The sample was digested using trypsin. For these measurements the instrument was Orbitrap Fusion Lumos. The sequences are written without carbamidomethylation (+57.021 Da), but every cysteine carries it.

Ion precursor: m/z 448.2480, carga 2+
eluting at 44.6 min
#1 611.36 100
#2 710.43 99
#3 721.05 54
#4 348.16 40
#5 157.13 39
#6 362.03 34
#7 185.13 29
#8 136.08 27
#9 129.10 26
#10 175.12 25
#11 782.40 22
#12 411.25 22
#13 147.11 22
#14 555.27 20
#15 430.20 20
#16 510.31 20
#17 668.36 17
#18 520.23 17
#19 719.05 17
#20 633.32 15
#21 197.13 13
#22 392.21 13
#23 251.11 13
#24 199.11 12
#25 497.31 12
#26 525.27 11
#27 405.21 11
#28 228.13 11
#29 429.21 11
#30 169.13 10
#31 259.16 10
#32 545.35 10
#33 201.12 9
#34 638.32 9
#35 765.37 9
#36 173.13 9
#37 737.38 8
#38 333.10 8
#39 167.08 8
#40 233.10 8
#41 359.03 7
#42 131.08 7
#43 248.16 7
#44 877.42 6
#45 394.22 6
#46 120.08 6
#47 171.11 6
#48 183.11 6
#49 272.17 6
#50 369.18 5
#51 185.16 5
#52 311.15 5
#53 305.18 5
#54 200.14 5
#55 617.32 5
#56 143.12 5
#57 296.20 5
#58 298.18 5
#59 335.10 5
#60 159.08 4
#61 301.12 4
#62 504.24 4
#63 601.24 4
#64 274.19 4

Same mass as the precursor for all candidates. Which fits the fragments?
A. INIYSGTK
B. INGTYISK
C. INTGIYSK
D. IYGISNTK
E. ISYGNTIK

The answer is A. The matched b and y ions number 8 for A, 4 for B, 4 for C, 3 for D and 3 for E.

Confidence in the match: very strong, 99%
Interpreted peaks: 129.10: y1-H2O; 136.08: immonium Y; 147.11: y1; 200.14: a2; 228.13: b2; 248.16: y2; 305.18: y3; 392.21: y4; 555.27: y5; 668.36: y6; 765.37: y7-NH3; 782.40: y7